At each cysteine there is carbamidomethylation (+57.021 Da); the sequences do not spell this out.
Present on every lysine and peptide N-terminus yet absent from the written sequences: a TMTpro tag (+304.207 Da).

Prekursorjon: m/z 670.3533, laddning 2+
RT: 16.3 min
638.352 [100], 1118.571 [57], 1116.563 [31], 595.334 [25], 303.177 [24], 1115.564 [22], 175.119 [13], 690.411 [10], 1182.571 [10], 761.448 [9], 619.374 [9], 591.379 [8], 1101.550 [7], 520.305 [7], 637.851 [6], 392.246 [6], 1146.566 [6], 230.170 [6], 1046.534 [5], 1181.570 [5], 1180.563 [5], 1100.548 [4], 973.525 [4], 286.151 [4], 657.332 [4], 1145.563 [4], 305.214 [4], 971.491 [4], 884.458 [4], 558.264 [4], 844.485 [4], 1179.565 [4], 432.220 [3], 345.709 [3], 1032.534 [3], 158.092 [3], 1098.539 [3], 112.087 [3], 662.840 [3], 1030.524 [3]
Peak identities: 112.09 R-NH3 immonium; 158.09 y1-NH3; 175.12 y1; 286.15 y2-NH3; 303.18 y2; 305.21 whole tag; 392.25 b1; 432.22 y3; 520.31 b2; 591.38 a3; 619.37 b3; 638.35 precursor-CH4SO^2+; 657.33 y6-CH4SO; 690.41 b4; 761.45 b5; 844.49 b6-CH4SO; 884.46 y8-CH4SO; 973.53 b7-CH4SO
First choice: SQVAAM(+15.99)EQR - 0.99
Modifications: oxidation on M6 | Formula: C48[13C]7H95N15[15N]2O19S | Calculated mass: 1338.6886 Da | Share of listed intensity explained: 50% | Bonds covered: 8 of 8 | Stretches of unproven order: none

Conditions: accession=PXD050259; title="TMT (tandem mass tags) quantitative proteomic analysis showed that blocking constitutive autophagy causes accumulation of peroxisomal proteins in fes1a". Species: Arabidopsis thaliana. Sample details: material: seedlings; medium: MS solid medium. The proteins were cleaved with trypsin. The instrument was Q Exactive HF, and the fragmentation method was HCD.